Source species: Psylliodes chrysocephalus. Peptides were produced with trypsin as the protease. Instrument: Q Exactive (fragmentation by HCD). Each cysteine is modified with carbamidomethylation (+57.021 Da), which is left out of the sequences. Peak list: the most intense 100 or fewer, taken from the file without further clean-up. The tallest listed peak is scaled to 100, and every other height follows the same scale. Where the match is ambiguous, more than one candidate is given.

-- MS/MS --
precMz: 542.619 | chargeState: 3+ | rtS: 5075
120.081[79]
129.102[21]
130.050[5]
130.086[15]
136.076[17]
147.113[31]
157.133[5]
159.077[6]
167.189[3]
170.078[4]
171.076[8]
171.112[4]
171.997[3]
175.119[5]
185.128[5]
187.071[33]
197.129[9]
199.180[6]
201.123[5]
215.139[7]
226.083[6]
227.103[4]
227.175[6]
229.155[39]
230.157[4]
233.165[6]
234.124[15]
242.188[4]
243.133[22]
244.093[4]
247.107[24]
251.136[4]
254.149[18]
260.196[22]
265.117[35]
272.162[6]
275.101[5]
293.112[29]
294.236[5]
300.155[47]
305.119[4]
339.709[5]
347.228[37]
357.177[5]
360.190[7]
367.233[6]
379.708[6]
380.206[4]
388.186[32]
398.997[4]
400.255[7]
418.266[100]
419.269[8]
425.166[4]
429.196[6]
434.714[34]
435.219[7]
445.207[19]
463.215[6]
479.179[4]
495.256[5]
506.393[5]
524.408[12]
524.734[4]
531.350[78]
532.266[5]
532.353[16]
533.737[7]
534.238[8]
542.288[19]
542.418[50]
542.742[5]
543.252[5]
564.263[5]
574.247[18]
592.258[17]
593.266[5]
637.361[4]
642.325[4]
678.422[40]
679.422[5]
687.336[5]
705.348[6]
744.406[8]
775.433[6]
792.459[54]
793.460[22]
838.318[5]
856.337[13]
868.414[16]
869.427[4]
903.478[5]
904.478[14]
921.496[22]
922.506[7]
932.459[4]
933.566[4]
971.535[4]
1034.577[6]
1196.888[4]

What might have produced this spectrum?
EYLGELENFLASLK
Confidence in the match: 0.99

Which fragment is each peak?
imm F at 120.08, y1-H2O at 129.10, y1-NH3 at 130.09, imm Y at 136.08, y1 at 147.11, internal-LA-CO at 157.13, internal-AS at 159.08, internal-LG at 171.11, internal-LA at 185.13, internal-GE at 187.07, y4-NH3++ at 201.12, internal-EL-CO at 215.14, internal-EN-H2O at 226.08, y2-H2O at 242.19, internal-EL at 243.13, internal-EN at 244.09, internal-LAS-H2O at 254.15, y2 at 260.20, a2 at 265.12, internal-LAS at 272.16, b2-H2O at 275.10, b2 at 293.11, internal-LGE at 300.16, y6++ at 339.71, y3 at 347.23, internal-LEN at 357.18, b3-H2O at 388.19, y4-H2O at 400.26, y4 at 418.27, y4 M+1 at 419.27, internal-GELE at 429.20, b4-H2O at 445.21, b4 at 463.22, y5 at 531.35, y5 M+1 at 532.35, a5 at 564.26, b5-H2O at 574.25, b5 at 592.26, b5 M+1 at 593.27, y6 at 678.42, y6 M+1 at 679.42, b6-H2O at 687.34, b6 at 705.35, y7-NH3 at 775.43, y7 at 792.46, y7 M+1 at 793.46, y8-H2O at 903.48, y8-NH3 at 904.48, y8 at 921.50, y8 M+1 at 922.51, y9 at 1034.58

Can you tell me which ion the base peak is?
For m/z 418.266, the assignment is y4: the last 4 residues (ASLK), charge 1+.

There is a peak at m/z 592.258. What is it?
You are looking at b5 at m/z 592.258, which corresponds to the first 5 residues (EYLGE), charge 1+.

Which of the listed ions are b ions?
b2, b4, b5 and b6.